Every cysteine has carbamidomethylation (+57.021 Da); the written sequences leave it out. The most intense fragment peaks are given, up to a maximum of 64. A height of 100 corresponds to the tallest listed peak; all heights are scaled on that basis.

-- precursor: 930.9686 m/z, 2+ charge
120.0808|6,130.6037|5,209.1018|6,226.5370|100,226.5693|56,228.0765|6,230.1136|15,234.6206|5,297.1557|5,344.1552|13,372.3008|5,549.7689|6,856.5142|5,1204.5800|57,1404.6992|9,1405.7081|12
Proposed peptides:
1) TQNISIPSDMVGCIIGR (prob. 90%)
Modified residues: only the fixed ones
Calculated mass: 1859.9234 Da
Precursor mass error: -0.4 ppm
Share of listed intensity explained: 34%
Bonds covered: 4 of 16
Observed mass: 1859.923 Da
Order taken from the database: T1-Q2, S5-I6, P7-R17
Fragment assignments: {"1204.5800": "y11", "1404.6992": "y13", "230.1136": "b2", "344.1552": "b3", "1405.7081": "y13 M+1"}

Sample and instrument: The sample analysed here came from Fomitopsis pinicola. Cleavage enzyme: trypsin. The experiment used Orbitrap Exploris 480 as its mass spectrometer.